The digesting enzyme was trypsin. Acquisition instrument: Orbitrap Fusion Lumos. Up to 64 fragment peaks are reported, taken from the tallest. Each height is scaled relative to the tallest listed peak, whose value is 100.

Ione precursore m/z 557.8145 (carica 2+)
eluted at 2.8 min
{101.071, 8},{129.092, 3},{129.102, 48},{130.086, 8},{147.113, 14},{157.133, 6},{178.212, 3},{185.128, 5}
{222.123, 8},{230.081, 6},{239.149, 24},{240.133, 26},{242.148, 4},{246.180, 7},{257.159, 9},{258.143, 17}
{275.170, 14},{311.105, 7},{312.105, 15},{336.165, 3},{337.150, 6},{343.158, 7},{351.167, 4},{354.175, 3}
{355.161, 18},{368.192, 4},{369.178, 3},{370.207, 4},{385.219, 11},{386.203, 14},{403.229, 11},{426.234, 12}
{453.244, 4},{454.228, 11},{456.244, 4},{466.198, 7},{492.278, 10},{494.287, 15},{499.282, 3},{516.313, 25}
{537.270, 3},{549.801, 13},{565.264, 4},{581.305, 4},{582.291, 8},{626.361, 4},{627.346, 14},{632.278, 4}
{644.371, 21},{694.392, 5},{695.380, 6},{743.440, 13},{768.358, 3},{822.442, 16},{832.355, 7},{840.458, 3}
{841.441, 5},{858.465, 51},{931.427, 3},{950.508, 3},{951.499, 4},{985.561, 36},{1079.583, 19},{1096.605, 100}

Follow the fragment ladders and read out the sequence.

The 2+ precursor at m/z 557.8145 corresponds to a neutral mass of 1113.614 Da.

y ladder, read from the C-terminal end, beginning with water plus a proton (19.018):
y1 147.113: +128.095 = K
y2 275.170: +128.057 = Q
y3 403.229: +128.059 = Q
y4 516.313: +113.084 = L/I
y5 644.371: +128.058 = Q
y6 743.440: +99.069 = V
y7 858.465: +115.025 = D
Gap between the last y ion and the whole peptide (MH+): 256.16 = a gap, perhaps K + Q

Reading from the N-terminal end, the b series starts at a proton (1.007):
b2 257.159: +256.152 = a gap, perhaps K + Q
b(n) 840.458: +583.299 = a stretch that the mass alone does not identify
Subtracting water and the last b ion from MH+: 256.15 = a gap, perhaps K + Q

Result: <gap 256.152>DVQLQQK, incomplete where a mass is shown. Any L could be I.

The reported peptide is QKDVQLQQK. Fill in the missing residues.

- QK: calculated 256.154, observed 256.152
Whole peptide: calculated 1113.614 Da, measured 1113.614.

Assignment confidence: 99%
Peak identities: 101.071 is a1; 129.102 is y1-H2O; 130.086 is y1-NH3; 147.113 is y1; 239.149 is b2-H2O; 240.133 is b2-NH3; 242.148 is int. QL; 257.159 is b2; 258.143 is y2-NH3; 275.170 is y2; 343.158 is int. DVQ; 354.175 is b3-H2O; 355.161 is b3-NH3; 370.207 is int. QLQ; 385.219 is y3-H2O; 386.203 is y3-NH3; 403.229 is y3; 453.244 is b4-H2O; 454.228 is b4-NH3; 456.244 is int. DVQL; 499.282 is y4-NH3; 516.313 is y4; 581.305 is b5-H2O; 582.291 is b5-NH3; 627.346 is y5-NH3; 644.371 is y5; 694.392 is b6-H2O; 743.440 is y6; 822.442 is b7-H2O; 840.458 is b7; 841.441 is y7-NH3; 858.465 is y7; 950.508 is b8-H2O